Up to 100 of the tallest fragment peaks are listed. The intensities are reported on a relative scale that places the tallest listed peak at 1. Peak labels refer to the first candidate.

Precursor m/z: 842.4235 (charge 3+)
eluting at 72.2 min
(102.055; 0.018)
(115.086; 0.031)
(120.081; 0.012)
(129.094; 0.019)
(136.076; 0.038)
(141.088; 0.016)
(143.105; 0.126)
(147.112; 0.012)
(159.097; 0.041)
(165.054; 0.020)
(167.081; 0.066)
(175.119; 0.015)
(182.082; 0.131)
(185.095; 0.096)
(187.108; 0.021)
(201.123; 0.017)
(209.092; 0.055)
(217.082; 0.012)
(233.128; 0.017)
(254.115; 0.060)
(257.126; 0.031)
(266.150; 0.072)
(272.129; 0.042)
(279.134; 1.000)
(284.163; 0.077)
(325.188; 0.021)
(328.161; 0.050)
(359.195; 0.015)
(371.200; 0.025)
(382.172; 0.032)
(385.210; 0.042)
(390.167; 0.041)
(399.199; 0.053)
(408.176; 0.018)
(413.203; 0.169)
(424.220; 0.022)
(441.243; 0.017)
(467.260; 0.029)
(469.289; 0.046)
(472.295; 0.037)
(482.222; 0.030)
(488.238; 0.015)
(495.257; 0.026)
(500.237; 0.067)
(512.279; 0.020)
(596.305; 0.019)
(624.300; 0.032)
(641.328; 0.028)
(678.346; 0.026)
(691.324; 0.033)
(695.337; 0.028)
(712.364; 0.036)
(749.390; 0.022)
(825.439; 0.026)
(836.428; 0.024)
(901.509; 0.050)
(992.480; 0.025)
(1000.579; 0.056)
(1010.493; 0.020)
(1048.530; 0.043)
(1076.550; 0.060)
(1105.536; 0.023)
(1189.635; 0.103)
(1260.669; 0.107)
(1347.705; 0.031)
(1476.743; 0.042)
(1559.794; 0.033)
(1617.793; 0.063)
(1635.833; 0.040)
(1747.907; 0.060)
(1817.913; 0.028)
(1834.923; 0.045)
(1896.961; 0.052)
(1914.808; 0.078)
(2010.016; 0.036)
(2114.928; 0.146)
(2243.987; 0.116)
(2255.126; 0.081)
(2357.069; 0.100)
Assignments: y1 +Y 182.082; y2 +P 279.134; y3 +E 408.176; y6 +PSV 691.324; b4 328.161; b5 +A 399.199; b6 +L 512.279; b7 +E 641.328; b8 +A 712.364; b9 +I 825.439; b11 +NH 1076.550; b12 +I 1189.635; b13 +A 1260.669; b14 +S 1347.705; b15 +E 1476.743; b18 +TGL 1747.907; b19 +S 1834.923; y3-H2O 390.167; b5-NH3 382.172; b6-NH3 495.257; b7-NH3 624.300; b8-NH3 695.337; b16-H2O 1559.794; b17-NH3 1617.793; b19-NH3 1817.913; a2 115.086; precursor-H2O^3+ 836.428; internal-SV 187.108; internal-LS 201.123; internal-SE 217.082; internal-AAN 257.126; internal-TGLS 359.195; internal-ALEA 385.210; internal-PSVE 413.203; imm E 102.055; imm Y 136.076
Rank 1: AAANALEAINHIASETGLSPSVEPY
Conf.: secure
Not ruled out: none in contention
Monoisotopic mass: 2524.2445 Da; Mass error: +1.6 ppm; Residues the ladder does not order: A1-N4, N10-H11, T16-L18, P20-V22

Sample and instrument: Digestion: trypsin.